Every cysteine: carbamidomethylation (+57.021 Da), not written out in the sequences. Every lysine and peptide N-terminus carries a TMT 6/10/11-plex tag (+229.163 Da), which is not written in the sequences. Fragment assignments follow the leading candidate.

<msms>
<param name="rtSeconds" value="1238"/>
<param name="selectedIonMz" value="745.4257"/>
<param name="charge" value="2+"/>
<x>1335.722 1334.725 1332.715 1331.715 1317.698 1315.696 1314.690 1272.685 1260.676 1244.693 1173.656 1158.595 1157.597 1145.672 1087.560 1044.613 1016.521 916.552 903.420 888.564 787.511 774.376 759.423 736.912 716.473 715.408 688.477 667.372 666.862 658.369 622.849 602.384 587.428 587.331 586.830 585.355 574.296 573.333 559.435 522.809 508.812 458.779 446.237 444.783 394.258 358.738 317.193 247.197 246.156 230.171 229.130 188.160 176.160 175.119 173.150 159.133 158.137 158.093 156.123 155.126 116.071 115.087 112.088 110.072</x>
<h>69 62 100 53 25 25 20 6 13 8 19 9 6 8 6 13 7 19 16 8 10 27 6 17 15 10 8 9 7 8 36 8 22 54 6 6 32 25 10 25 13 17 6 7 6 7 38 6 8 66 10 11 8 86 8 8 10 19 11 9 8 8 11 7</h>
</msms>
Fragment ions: 175.12 is y1 +R, 246.16 is y2 +A, 317.19 is y3 +A, 446.24 is y4 +E, 574.30 is y5 +Q, 774.38 is y7 +AE, 903.42 is y8 +E, 587.43 is b1 +K, 716.47 is b2 +E, 787.51 is b3 +A, 916.55 is b4 +E, 458.78 is b4++, 1044.61 is b5 +Q, 522.81 is b5++, 1173.66 is b6 +E, 587.33 is b6++, 1244.69 is b7 +A, 622.85 is b7++, 658.37 is b8++ +A, 158.09 is y1-NH3, 229.13 is y2-NH3, 559.44 is a1, 688.48 is a2, 888.56 is a4, 736.91 is prec-NH3++, 112.09 is Imm-R-NH3, 230.17 is intact tag
Suggested sequence: KEAEQEAAR [confident, 99%]
Elemental formula: C57[13C]8H110N16[15N]2O21 | Calculated mass: 1488.8302 Da | Precursor mass error: +4.5 ppm | Share of listed intensity explained: 50% | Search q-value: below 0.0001 | Neutral mass: 1488.837 Da

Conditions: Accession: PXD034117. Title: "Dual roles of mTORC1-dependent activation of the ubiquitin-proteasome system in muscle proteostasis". Sample: Mus musculus. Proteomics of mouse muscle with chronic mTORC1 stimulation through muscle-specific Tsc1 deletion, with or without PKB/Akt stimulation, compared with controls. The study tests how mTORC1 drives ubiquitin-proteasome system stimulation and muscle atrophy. Conditions of this sample: material: skeletal muscle. The enzyme used for digestion was trypsin. Instrument: Q Exactive HF.